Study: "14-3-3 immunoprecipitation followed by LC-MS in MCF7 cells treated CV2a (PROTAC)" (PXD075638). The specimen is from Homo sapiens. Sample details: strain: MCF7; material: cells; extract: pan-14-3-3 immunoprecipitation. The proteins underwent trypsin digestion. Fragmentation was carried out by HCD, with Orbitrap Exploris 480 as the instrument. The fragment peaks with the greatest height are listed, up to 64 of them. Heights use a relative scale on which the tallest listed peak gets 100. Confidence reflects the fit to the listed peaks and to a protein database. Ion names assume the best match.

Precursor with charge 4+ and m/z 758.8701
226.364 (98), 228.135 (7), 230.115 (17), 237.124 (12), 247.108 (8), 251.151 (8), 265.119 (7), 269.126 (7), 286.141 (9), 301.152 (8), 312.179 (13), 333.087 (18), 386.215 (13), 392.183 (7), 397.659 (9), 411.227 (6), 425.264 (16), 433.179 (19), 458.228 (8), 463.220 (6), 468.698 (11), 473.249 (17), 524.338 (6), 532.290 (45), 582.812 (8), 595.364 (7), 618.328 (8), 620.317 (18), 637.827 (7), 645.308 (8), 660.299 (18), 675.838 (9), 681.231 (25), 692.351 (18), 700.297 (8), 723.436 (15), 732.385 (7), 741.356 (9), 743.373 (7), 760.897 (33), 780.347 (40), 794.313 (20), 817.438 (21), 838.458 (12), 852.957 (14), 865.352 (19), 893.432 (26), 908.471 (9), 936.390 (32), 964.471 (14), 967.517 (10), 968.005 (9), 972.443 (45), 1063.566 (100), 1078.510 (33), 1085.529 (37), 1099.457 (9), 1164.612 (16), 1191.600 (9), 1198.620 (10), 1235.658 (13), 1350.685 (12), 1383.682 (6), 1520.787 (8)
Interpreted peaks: y2 +HR = 312.179 | y3 +L = 425.264 | y4 +V = 524.338 | y5 +A = 595.364 | y6 +Q = 723.436 | y7 +D = 838.458 | y9 +PQ = 1063.566 | y9^2 = 532.290 | y10 +T = 1164.612 | y10^2 = 582.812 | y11 +A = 1235.658 | y11^2 = 618.328 | y12 +D = 1350.685 | y12^2 = 675.838 | y13^2 +L = 732.385 | y14 +G = 1520.787 | y14^2 = 760.897 | y15^2 +L = 817.438 | y16^2 +A = 852.957 | y18^2 +TQ = 967.517 | b3 +C[Carbamidomethyl]GD = 333.087 | b7 = 681.231 | b8 +L = 794.313 | b9 +A = 865.352 | b10 +A = 936.390 | b11 +Y = 1099.457 | y17-NH3^2 = 908.471 | TQ internal = 230.115 | YT-CO internal = 237.124 | YT-H2O internal = 247.108 | YT internal = 265.119 | GLD internal = 286.141 | TQA internal = 301.152
Best match: C[Carbamidomethyl]GDYGGALAAYTQALGLDATPQDQAVLHR, 99%
Modifications: carbamidomethylation on C1
Chemical formula: C130H202N38O44S
Monoisotopic mass: 3031.4458 Da
Matched intensity: 51%
From protein: Protein unc-45 homolog A (UNC45A, Q9H3U1)
Protein's organism: Homo sapiens
Precursor neutral mass: 3031.451 Da
Probably co-isolated: HLYTLDGGDIINALC[Carbamidomethyl]FSPNR [z=3] - b2 = 251.151 | y3 = 386.215 | y4 = 473.249 | y5 = 620.317 | b6 = 743.373 | y6 = 780.347 | y7 = 893.432 | y8 = 964.471 | b9 = 972.443 | y9 = 1078.510 | b10 = 1085.529 | y10 = 1191.600 | b11 = 1198.620